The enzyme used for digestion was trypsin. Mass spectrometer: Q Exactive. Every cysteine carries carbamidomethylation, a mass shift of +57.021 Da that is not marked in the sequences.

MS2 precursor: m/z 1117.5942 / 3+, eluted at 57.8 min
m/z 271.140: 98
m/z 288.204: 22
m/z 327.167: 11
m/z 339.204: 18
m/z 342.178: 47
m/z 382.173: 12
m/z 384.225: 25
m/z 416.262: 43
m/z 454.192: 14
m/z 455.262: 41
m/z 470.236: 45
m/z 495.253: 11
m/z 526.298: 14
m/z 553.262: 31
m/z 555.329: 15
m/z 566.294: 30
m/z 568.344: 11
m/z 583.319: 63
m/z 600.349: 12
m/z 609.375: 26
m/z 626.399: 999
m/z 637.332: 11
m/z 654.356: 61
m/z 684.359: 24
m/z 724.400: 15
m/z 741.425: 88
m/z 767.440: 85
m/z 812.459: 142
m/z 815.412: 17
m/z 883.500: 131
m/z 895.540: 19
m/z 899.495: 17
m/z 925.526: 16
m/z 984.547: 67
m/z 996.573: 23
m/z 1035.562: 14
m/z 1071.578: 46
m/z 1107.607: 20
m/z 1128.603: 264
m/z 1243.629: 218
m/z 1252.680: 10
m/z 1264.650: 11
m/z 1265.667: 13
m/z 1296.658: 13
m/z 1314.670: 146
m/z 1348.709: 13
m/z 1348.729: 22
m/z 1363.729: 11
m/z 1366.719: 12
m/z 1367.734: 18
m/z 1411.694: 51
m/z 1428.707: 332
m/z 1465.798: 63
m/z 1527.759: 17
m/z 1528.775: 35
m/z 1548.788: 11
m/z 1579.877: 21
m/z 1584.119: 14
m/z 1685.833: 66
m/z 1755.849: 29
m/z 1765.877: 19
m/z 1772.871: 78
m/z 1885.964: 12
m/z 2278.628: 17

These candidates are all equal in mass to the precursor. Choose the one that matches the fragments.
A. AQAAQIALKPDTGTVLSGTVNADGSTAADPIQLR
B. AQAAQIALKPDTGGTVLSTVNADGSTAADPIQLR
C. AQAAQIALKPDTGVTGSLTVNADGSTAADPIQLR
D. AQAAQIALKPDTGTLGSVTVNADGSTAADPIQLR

Chosen: A (AQAAQIALKPDTGTVLSGTVNADGSTAADPIQLR). Series b and y, matched ions: 27 for A, 23 for B, 25 for C and 24 for D.

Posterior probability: 0.99
Interpreted peaks: 288.204 (y2); 416.262 (y3); 626.399 (y5); 741.425 (y6); 812.459 (y7); 883.500 (y8); 984.547 (y9); 1071.578 (y10); 1128.603 (y11); 1243.629 (y12); 1314.670 (y13); 1428.707 (y14); 1527.759 (y15); 1685.833 (y17); 1772.871 (y18); 1885.964 (y19); 271.140 (b3); 342.178 (b4); 470.236 (b5); 583.319 (b6); 654.356 (b7); 767.440 (b8); 895.540 (b9); 1107.607 (b11); 1366.719 (b14); 1465.798 (b15); 1411.694 (b30^2); 609.375 (y5-17); 724.400 (y6-17); 1296.658 (y13-18); 1755.849 (y18-17); 566.294 (b6-17); 637.332 (b7-17); 1348.729 (b14-18); 339.204 (internal-PIQ); 384.225 (internal-AAQI); 1367.734 (b14 13C)